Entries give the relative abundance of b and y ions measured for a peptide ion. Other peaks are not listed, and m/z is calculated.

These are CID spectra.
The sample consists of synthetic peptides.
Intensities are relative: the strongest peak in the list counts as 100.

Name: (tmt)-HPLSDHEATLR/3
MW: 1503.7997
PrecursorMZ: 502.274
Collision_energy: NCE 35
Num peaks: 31
175.12 33 y1
184.12 1 b1²⁺
230.65 22 y4²⁺
232.64 3 b2²⁺
288.20 8 y2
289.19 10 b3²⁺
295.17 1 y5²⁺
332.70 6 b4²⁺
363.70 100 y6²⁺
367.23 89 b1
389.25 22 y3
390.22 35 b5²⁺
421.21 22 y7²⁺
458.75 69 b6²⁺
460.29 100 y4
464.28 46 b2
521.27 4 y9²⁺
523.27 69 b7²⁺
558.79 25 b8²⁺
569.80 72 y10²⁺
577.37 33 b3
589.33 85 y5
609.31 12 b9²⁺
664.40 18 b4
665.85 28 b10²⁺
726.39 35 y6
779.42 62 b5
841.42 10 y7
916.48 1 b6
928.45 28 y8
1138.59 4 y10

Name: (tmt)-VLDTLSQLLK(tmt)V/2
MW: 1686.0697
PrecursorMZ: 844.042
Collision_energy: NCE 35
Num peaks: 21
329.24 14 b1
415.29 3 y5²⁺
442.32 10 b2
475.34 17 y2
515.35 1 y7²⁺
557.35 75 b3
588.43 16 y3
658.40 5 b4
701.51 8 y4
771.48 20 b5
785.50 100 b10²⁺
829.57 8 y5
858.51 7 b6
916.60 37 y6
986.57 3 b7
1029.69 7 y7
1099.66 5 b8
1130.73 37 y8
1212.74 11 b9
1245.76 10 y9
1358.85 14 y10

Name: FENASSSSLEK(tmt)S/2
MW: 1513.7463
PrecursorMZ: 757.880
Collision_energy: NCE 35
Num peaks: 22
277.12 4 b2
391.16 6 b3
462.20 10 b4
463.31 27 y2
483.77 1 y7²⁺
549.23 8 b5
562.80 1 y9²⁺
592.35 39 y3
619.82 17 y10²⁺
636.26 7 b6
684.35 3 y11²⁺
705.43 100 y4
723.29 7 b7
792.47 22 y5
810.33 3 b8
879.50 24 y6
923.41 8 b9
966.53 24 y7
1052.45 7 b10
1053.56 27 y8
1124.60 6 y9
1238.64 3 y10

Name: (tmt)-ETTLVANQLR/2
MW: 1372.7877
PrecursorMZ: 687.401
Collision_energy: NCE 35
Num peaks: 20
288.20 4 y2
301.17 3 y5²⁺
359.21 58 b1
407.25 1 y7²⁺
416.26 12 y3
460.26 16 b2
508.30 2 y9²⁺
530.30 14 y4
561.31 32 b3
601.34 37 y5
674.39 61 b4
700.41 34 y6
773.46 100 b5
813.49 29 y7
844.50 57 b6
914.54 40 y8
958.54 26 b7
1015.59 80 y9
1086.60 25 b8
1199.68 27 b9

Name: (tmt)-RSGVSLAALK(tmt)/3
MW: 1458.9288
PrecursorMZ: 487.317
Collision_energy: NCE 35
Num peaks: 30
188.64 4 y1²⁺
193.64 3 b1²⁺
237.16 1 b2²⁺
245.18 3 y2²⁺
265.67 3 b3²⁺
315.20 5 b4²⁺
316.22 4 y4²⁺
358.72 29 b5²⁺
372.76 5 y5²⁺
376.28 100 y1
386.27 12 b1
415.26 48 b6²⁺
416.28 11 y6²⁺
450.78 95 b7²⁺
465.81 15 y7²⁺
473.30 71 b2
494.32 1 y8²⁺
530.32 11 b3
537.84 1 y9²⁺
542.84 37 b9²⁺
560.40 51 y3
629.39 4 b4
631.43 29 y4
716.43 4 b5
744.52 8 y5
829.51 10 b6
831.55 3 y6
900.55 5 b7
971.58 5 b8
987.64 1 y8

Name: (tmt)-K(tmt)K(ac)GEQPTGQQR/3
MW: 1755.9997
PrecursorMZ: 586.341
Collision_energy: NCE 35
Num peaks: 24
175.12 6 y1
294.22 4 b1²⁺
295.16 2 y5²⁺
303.18 3 y2
343.68 3 y6²⁺
379.27 9 b2²⁺
407.71 8 y7²⁺
431.24 3 y3
472.23 74 y8²⁺
488.26 9 y4
500.74 3 y9²⁺
536.33 100 b5²⁺
589.31 1 y5
635.38 24 b7²⁺
663.89 17 b8²⁺
686.36 49 y6
727.92 36 b9²⁺
757.53 4 b2
791.95 29 b10²⁺
814.42 17 y7
943.46 11 y8
1000.48 7 y9
1071.66 3 b5
1170.59 2 y10

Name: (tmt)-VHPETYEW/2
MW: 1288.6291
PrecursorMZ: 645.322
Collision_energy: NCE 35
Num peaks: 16
205.10 1 y1
329.24 3 b1
334.14 2 y2
346.70 3 b4²⁺
397.22 6 b5²⁺
466.30 27 b2
478.76 9 b6²⁺
497.20 2 y3
543.28 100 b7²⁺
563.35 1 b3
598.25 3 y4
692.39 11 b4
793.44 7 b5
824.35 14 y6
956.50 10 b6
1085.55 5 b7

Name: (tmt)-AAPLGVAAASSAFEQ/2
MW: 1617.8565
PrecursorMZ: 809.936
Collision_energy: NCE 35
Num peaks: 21
301.21 10 b1
372.24 33 b2
423.19 7 y3
494.22 2 y4
581.26 21 y5
582.38 22 b4
639.40 9 b5
668.29 29 y6
738.47 93 b6
739.33 36 y7
880.55 48 b8
881.40 31 y9
951.58 100 b9
1037.49 7 y11
1038.61 64 b10
1125.65 16 b11
1196.68 50 b12
1247.63 17 y13
1318.66 3 y14
1343.75 16 b13
1472.79 2 b14

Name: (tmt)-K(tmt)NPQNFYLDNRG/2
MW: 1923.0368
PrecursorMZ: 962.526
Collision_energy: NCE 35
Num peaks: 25
346.18 49 y3
461.21 5 y4
574.29 4 y5
587.43 33 b1
594.35 6 b6²⁺
675.88 13 b7²⁺
701.47 47 b2
732.42 7 b8²⁺
737.36 8 y6
789.94 19 b9²⁺
798.52 4 b3
846.96 4 b10²⁺
884.43 30 y7
925.01 49 b11²⁺
926.58 14 b4
998.47 10 y8
1040.63 14 b5
1126.53 3 y9
1187.69 13 b6
1223.58 43 y10
1337.62 36 y11
1350.76 10 b7
1463.84 9 b8
1578.87 100 b9
1692.91 2 b10